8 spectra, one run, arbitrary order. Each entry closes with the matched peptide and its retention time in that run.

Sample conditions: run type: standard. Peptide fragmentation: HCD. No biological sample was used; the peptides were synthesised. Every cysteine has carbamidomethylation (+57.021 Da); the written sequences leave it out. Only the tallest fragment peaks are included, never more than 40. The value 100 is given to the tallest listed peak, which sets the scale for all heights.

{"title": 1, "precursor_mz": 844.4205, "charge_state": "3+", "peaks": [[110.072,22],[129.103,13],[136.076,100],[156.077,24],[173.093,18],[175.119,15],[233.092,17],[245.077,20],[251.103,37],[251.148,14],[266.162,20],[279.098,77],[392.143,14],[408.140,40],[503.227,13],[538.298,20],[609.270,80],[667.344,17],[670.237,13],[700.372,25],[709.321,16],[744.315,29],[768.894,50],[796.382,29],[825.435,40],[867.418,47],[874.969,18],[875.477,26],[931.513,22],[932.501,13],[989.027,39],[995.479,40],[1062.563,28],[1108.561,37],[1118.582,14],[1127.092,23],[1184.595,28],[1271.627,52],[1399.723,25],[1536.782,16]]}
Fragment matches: 110.072: imm. H, 136.076: imm. Y, 175.119: y1+, 245.077: DE internal, 251.103: a2+, 251.148: LH internal, 266.162: HK internal, 279.098: b2+, 392.143: DEF internal, 408.140: b3+, 538.298: y4+, 667.344: y5+, 670.237: b5+, 700.372: y11++, 768.894: b12++, 796.382: y6+, 825.435: y13++, 867.418: y7+, 874.969: y14++, 875.477: y14++ iso1, 931.513: y15++, 989.027: y16++, 995.479: b8+, 1062.563: y17++, 1108.561: y9+, 1118.582: y18-NH3++, 1127.092: y18++, 1184.595: y19++, 1271.627: y10+, 1399.723: y11+, 1536.782: b12+
Proposed peptide: YDEFDLVLHKYLQAEEYSIR
Assignment confidence: 99%
Alternatives: n/a
Eluted at 52.5 min

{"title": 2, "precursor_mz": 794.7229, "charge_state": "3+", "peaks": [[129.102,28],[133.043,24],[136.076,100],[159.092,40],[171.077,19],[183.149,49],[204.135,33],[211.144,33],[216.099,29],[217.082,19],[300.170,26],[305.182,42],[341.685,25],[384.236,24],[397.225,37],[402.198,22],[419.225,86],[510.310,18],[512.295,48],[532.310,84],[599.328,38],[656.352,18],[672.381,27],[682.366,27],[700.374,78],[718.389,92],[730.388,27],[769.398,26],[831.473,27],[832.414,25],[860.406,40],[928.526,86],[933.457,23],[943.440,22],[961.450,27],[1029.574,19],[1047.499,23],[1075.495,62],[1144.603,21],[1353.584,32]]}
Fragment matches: 129.102: y1-H2O+, 133.043: imm. C(cam), 136.076: imm. Y, 159.092: imm. W, 183.149: PL-CO internal, 204.135: y2+, 211.144: PL internal, 216.099: QS internal, 217.082: DT internal, 300.170: b5++, 305.182: y3+, 341.685: b6-H2O++, 384.236: b3+, 397.225: PLW internal, 402.198: y4-NH3+, 419.225: y4+, 510.310: PLWL internal, 512.295: b4+, 532.310: y5+, 599.328: b5+, 672.381: a6+, 682.366: b6-H2O+, 700.374: b6+, 718.389: y6+, 831.473: y7+, 832.414: a7+, 860.406: b7+, 928.526: y8+, 933.457: a8+, 943.440: b8-H2O+, 961.450: b8+, 1029.574: y9+, 1047.499: a9+, 1075.495: b9+, 1144.603: y10+, 1353.584: b11+
Proposed peptide: RLNQSTCTNYDTPLWLNTGK
Assignment confidence: 99%
Alternatives: n/a
Eluted at 38.0 min

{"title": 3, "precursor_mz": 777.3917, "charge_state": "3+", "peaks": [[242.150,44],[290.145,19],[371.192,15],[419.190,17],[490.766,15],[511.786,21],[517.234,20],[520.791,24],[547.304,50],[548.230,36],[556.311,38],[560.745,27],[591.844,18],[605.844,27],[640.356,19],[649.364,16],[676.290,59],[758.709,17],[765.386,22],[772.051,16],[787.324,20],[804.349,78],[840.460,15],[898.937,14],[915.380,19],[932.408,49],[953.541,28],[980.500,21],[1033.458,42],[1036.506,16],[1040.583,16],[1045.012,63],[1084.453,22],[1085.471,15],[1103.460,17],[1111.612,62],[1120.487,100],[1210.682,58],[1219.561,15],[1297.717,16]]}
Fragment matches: 242.150: b2+, 290.145: y2+, 371.192: b3+, 419.190: y3+, 511.786: b9-H2O++, 517.234: y8++, 520.791: b9++, 547.304: b10-H2O++, 548.230: y4+, 556.311: b10++, 560.745: y9++, 605.844: b11++, 640.356: b12-H2O++, 649.364: b12++, 676.290: y5+, 787.324: y6-NH3+, 804.349: y6+, 840.460: b7+, 915.380: y7-NH3+, 932.408: y7+, 953.541: b8+, 980.500: y17++, 1033.458: y8+, 1036.506: y18-NH3++, 1040.583: b9+, 1045.012: y18++, 1103.460: y9-NH3+, 1111.612: b10+, 1120.487: y9+, 1210.682: b11+, 1219.561: y10+, 1297.717: b12+
Proposed peptide: IQELERALSAVSTQQQEEDR
Assignment confidence: 99%
Alternatives: n/a
Eluted at 37.6 min

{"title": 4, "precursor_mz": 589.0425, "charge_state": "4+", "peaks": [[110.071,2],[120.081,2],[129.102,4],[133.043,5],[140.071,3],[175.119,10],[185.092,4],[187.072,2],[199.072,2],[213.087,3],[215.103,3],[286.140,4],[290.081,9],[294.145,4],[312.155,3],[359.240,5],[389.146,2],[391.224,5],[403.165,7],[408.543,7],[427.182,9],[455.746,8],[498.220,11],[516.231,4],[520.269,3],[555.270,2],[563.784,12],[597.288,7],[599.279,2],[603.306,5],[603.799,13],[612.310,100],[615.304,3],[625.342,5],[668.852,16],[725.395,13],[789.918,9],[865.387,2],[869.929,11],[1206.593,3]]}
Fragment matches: 110.071: imm. H, 133.043: imm. C(cam), 175.119: y1+, 185.092: PS internal, 187.072: DA internal, 213.087: b2-H2O+, 215.103: VD internal, 286.140: VDA internal, 290.081: CE internal, 312.155: b3-H2O+, 359.240: y3+, 389.146: VCE internal, 391.224: y6++, 403.165: CEL internal, 408.543: y10+++, 427.182: b4-H2O+, 455.746: y7++, 498.220: b5-H2O+, 516.231: b5+, 520.269: y8++, 555.270: y9-NH3++, 563.784: y9++, 597.288: b6-H2O+, 599.279: PSEER internal, 603.306: y10-H2O++, 603.799: y10-NH3++, 612.310: y10++, 615.304: b6+, 625.342: y5+, 668.852: y11++, 725.395: y12++, 789.918: y13++, 869.929: y14++, 1206.593: y10-NH3+
Proposed peptide: ETVDAVCELIPSEERHEALR
Assignment confidence: 99%
Alternatives: n/a
Eluted at 37.7 min

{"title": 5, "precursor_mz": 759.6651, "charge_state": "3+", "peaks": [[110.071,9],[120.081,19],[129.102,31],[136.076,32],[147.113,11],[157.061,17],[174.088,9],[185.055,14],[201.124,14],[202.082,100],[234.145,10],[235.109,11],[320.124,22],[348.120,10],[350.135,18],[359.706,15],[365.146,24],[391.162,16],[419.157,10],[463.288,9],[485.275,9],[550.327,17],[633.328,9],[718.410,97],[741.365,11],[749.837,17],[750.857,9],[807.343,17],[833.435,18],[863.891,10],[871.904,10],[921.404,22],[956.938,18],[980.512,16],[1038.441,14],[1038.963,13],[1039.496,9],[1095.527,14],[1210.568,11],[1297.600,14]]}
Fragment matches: 120.081: imm. F, 129.102: y1-H2O+, 136.076: imm. Y, 147.113: y1+, 174.088: a2+, 185.055: b2-NH3+, 202.082: b2+, 234.145: y2+, 235.109: YA internal, 348.120: b3-NH3+, 350.135: YAD internal, 359.706: y7++, 365.146: b3+, 419.157: b4-NH3+, 463.288: y4+, 485.275: PASTK internal, 550.327: y5+, 718.410: y7+, 749.837: y14++, 807.343: y15++, 833.435: y8+, 863.891: y16++, 921.404: y17++, 956.938: y18++, 980.512: y9+, 1038.441: y19++, 1095.527: y10+, 1210.568: y11+, 1297.600: y12+
Proposed peptide: SNYADLDSNSDDFDPASTKSK
Assignment confidence: 99%
Alternatives: n/a
Eluted at 30.8 min

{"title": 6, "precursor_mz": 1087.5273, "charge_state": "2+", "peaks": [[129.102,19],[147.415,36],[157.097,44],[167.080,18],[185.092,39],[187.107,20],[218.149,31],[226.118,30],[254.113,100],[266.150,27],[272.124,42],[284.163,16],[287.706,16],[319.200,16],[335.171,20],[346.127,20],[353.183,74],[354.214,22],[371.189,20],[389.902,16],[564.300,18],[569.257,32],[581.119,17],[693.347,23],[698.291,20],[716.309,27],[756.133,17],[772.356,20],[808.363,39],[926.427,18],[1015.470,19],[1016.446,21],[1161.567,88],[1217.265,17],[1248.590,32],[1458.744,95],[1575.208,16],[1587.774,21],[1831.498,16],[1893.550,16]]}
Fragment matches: 129.102: y1-H2O+, 157.097: a2+, 167.080: b2-H2O+, 185.092: b2+, 187.107: SV internal, 218.149: y2+, 226.118: PQ internal, 254.113: b3-H2O+, 272.124: b3+, 319.200: y3+, 346.127: SEE internal, 353.183: b4-H2O+, 354.214: PQK internal, 371.189: b4+, 564.300: y6+, 569.257: b6-H2O+, 693.347: y7+, 698.291: b7-H2O+, 716.309: b7+, 808.363: y8+, 1161.567: y11+, 1248.590: y12+, 1458.744: y14+, 1587.774: y15+
Proposed peptide: SPSVSEEPLSPQKDESSATAK
Assignment confidence: 99%
Alternatives: n/a
Eluted at 23.8 min

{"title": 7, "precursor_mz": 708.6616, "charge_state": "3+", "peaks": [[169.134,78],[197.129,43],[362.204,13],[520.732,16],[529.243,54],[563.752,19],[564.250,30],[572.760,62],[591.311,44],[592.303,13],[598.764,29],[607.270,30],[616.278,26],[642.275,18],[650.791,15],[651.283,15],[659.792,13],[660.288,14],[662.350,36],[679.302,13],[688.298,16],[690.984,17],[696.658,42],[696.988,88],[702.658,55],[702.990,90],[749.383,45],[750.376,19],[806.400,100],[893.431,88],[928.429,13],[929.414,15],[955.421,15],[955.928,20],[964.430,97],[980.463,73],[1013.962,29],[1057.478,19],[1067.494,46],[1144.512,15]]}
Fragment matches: 169.134: a2+, 197.129: b2+, 362.204: y3+, 520.732: b10-NH3++, 529.243: b10++, 563.752: b11-H2O++, 564.250: b11-NH3++, 572.760: b11++, 591.311: y5+, 607.270: b12-H2O++, 616.278: b12++, 650.791: b13-H2O++, 651.283: b13-NH3++, 659.792: b13++, 660.288: b13++ iso1, 662.350: y6+, 679.302: b14-H2O++, 688.298: b14++, 702.658: precursor-H2O+++, 702.990: precursor-NH3+++, 749.383: y7+, 806.400: y8+, 893.431: y9+, 928.429: b9+, 955.421: y19-H2O++, 955.928: y19-H2O++ iso1, 964.430: y19++, 980.463: y10+, 1013.962: y20++, 1057.478: b10+, 1067.494: y11+, 1144.512: b11+
Proposed peptide: PVADKDTSNESSSGSATQNTK
Assignment confidence: 99%
Alternatives: n/a
Eluted at 10.4 min

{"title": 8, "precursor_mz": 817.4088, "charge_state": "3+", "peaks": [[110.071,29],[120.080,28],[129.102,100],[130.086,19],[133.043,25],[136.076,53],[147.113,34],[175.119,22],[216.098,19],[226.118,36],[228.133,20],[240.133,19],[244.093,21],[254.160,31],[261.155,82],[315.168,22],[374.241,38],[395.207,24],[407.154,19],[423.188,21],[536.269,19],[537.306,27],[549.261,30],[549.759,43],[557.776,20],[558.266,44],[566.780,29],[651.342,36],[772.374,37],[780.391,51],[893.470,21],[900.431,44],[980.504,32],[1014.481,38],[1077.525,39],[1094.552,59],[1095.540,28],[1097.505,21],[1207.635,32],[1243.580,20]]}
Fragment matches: 129.102: y1-H2O+, 130.086: y1-NH3+, 133.043: imm. C(cam), 136.076: imm. Y, 147.113: y1+, 216.098: NT internal, 228.133: LN internal, 244.093: EN internal, 254.160: b2+, 261.155: y2+, 315.168: LNS internal, 374.241: y3+, 407.154: ENY internal, 537.306: y4+, 549.261: b9-H2O++, 549.759: b9-NH3++, 558.266: b9++, 651.342: y5+, 772.374: b6+, 780.391: y6+, 893.470: y7+, 900.431: b7+, 980.504: y8+, 1014.481: b8+, 1077.525: y9-NH3+, 1094.552: y9+, 1095.540: b18++, 1097.505: b9-H2O+, 1207.635: y10+, 1243.580: b10+
Proposed peptide: RPKTCEQNTQLNSIENYLNK
Assignment confidence: 99%
Alternatives: n/a
Eluted at 35.4 min